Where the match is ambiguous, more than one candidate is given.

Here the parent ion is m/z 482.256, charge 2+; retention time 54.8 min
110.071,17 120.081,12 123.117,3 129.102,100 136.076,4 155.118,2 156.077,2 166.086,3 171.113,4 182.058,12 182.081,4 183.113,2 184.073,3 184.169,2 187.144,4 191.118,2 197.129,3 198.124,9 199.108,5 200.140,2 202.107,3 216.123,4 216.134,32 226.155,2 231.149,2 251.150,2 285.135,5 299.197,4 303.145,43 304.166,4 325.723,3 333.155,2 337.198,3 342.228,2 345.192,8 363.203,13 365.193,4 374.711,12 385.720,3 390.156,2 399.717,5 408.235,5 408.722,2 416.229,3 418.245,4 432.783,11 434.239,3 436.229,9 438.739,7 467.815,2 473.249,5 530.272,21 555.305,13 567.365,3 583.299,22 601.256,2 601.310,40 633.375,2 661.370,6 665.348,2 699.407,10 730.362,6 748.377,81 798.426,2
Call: SKFAGGLHF
Est. probability: 99%
Modified residues: none | Elemental formula: C46H66N12O11 | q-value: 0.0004 | Source protein: Neuroblast differentiation-associated protein AHNAK (AHNAK, Q09666) | Observed mass: 962.497 Da | Order taken from the database: none
Fragment matches: 748.377 [y(7)] | 303.145 [y(2)] | 601.310 [y(6)] | 216.134 [b(2)] | 530.272 [y(5)] | 110.071 [immonium H] | 363.203 [b(3)] | 120.081 [immonium F] | 198.124 [b(2)-H2O] | 345.192 [b(3)-H2O] | 438.739 [y(8)²⁺] | 661.370 [b(7)] | 199.108 [b(2)-NH3] | 399.717 [b(8)²⁺] | 473.249 [y(4)] | 285.135 [y(2)-H2O] | 365.193 [int GGLH] | 171.113 [int GL] | 166.086 [y(1)] | 416.229 [y(3)] | 434.239 [b(4)] | 798.426 [b(8)] | 333.155 [int FAGG] | 633.375 [a(7)] | 251.150 [int LH]

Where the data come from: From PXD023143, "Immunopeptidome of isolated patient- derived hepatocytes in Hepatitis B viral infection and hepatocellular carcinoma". Species sampled: Homo sapiens. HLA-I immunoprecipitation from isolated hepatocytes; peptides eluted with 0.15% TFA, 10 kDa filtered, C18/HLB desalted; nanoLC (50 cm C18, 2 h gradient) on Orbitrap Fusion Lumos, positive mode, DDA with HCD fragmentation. Sample conditions: extract: HLA-I bound peptides (immunoprecipitation). A protease was not used on the sample before the peptides were measured. Data were collected with HCD fragmentation on Orbitrap Fusion Lumos.